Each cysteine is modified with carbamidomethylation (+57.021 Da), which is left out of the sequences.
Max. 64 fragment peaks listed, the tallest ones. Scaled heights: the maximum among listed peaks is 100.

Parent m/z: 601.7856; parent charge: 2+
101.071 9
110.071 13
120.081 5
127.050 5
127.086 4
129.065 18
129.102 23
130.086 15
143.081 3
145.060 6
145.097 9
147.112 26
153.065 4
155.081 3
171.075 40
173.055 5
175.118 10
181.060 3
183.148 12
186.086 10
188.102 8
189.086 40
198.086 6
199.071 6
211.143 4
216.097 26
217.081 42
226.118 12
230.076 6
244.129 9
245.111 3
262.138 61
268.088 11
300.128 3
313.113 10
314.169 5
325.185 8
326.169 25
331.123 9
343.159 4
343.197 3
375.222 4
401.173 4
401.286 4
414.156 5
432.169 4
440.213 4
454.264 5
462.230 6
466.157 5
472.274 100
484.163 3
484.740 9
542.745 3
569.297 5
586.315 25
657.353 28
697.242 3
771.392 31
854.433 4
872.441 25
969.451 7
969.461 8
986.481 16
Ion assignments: y1-H2O 129.102, y1-NH3 130.086, y1 147.112, PI-CO internal 183.148, NA internal 186.086, NT-CO internal 188.102, a2 189.086, NT-H2O internal 198.086, b2-H2O 199.071, PI internal 211.143, NT internal 216.097, b2 217.081, DN internal 230.076, y2-H2O 244.129, y2-NH3 245.111, y2 262.138, NAN internal 300.128, b3-H2O 313.113, NPI internal 325.185, PID internal 326.169, b3 331.123, y3 375.222, NTNA internal 401.173, b4-H2O 414.156, b4 432.169, NPID internal 440.213, y4-H2O 454.264, y4 472.274, y9-H2O++ 484.740, y10-NH3++ 542.745, y5 586.315, y6 657.353, y7 771.392, y8-H2O 854.433, y8 872.441, y9-NH3 969.461, y9 986.481
Candidates, best first: {"TDNTNANPIDK": 0.99}
Modifications: none | Theoretical neutral mass: 1201.5575 Da | Precursor error: -0.7 ppm | Matched intensity: 75% | Cleavages seen: 9 of 10 | Neutral mass: 1201.557 Da

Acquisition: The peptides result from digestion with trypsin. Analysis was carried out on Q Exactive. Where isotope peaks gave a fragment's charge, it was converted to its singly charged m/z.